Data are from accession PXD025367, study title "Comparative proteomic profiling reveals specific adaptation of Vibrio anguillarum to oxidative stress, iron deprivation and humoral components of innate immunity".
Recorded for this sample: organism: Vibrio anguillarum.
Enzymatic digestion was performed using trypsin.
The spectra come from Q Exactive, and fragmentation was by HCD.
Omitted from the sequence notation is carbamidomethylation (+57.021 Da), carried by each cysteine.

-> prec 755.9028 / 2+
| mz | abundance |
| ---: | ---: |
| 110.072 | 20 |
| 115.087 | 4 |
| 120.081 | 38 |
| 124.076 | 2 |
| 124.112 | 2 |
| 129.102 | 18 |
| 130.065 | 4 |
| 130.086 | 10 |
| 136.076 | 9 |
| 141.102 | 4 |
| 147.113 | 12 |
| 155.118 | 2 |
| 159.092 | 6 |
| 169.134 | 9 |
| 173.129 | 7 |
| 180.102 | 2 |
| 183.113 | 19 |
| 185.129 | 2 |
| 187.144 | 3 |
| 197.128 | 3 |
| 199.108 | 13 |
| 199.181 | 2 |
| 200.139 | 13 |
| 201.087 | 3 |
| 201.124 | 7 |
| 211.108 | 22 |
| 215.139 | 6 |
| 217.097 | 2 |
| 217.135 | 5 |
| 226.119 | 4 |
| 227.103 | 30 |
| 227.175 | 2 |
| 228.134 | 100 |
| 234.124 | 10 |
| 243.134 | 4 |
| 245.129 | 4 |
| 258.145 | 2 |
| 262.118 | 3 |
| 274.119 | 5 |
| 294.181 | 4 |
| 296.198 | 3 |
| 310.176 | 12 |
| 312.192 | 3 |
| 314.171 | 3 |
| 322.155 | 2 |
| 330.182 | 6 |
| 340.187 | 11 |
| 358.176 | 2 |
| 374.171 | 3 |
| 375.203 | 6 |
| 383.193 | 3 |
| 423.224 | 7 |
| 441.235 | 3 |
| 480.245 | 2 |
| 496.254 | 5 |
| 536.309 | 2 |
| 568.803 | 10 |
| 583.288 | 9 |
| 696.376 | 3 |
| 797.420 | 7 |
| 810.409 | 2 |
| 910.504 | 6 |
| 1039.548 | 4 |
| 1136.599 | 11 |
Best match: INFPEITLSWYK
Certainty: very high
Mods: none; Calculated mass: 1509.7868 Da; Matched intensity: 81%; Bonds covered: 10 of 11; Order taken from the database: I1-N2
Ions assigned:
147.113  y(1) +K
310.176  y(2) +Y
496.254  y(3) +W
583.288  y(4) +S
696.376  y(5) +L
797.420  y(6) +T
910.504  y(7) +I
1039.548  y(8) +E
1136.599  y(9) +P
568.803  y(9)++
228.134  b(2) +IN
375.203  b(3) +F
129.102  y(1)-H2O
130.086  y(1)-NH3
211.108  b(2)-NH3
358.176  b(3)-NH3
200.139  a(2)
173.129  int LS-CO
183.113  int LS-H2O
187.144  int IT-CO
197.128  int IT-H2O
199.108  int PE-CO
201.124  int LS
215.139  int IT
217.135  int FP-CO
227.103  int PE
234.124  int NF-CO
243.134  int EI
245.129  int FP
262.118  int NF
274.119  int SW
340.187  int PEI
374.171  int FPE
441.235  int PEIT
120.081  F immonium
136.076  Y immonium
159.092  W immonium